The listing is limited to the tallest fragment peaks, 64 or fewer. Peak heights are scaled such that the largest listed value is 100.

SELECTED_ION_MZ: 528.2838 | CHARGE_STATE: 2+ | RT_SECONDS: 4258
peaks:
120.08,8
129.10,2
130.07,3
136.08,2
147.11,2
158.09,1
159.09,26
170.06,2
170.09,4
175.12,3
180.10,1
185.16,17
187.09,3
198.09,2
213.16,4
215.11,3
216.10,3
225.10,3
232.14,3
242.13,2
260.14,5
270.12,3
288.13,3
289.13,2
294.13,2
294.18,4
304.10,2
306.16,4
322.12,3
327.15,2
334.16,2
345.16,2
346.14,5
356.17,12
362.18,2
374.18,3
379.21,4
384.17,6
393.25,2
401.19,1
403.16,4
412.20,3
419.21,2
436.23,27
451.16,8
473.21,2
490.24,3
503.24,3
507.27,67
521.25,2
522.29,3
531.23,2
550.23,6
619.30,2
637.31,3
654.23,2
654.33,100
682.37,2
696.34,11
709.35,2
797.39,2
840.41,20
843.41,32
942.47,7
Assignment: LVFC(pam)EVFK, good, 90%
Calculated mass: 1054.5521 Da
Error: +0.9 ppm
Intensity explained: 19%
Residues the ladder does not order: none
Peaks accounted for: 843.41: y6, 185.16: a2, 696.34: y5, 120.08: F immonium, 942.47: y7, 294.18: y2, 213.16: b2, 522.29: y4, 393.25: y3, 129.10: y1-H2O, 147.11: y1

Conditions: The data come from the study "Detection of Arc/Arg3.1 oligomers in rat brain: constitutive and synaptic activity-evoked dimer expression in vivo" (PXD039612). organism=Rattus norvegicus. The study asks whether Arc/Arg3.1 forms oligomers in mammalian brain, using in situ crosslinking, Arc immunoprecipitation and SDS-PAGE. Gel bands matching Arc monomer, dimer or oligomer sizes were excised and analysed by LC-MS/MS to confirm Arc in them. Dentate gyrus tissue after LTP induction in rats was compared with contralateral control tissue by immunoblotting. Proteins were subjected to digestion with trypsin. MS2 spectra: HCD, acquired on Orbitrap Exploris 480.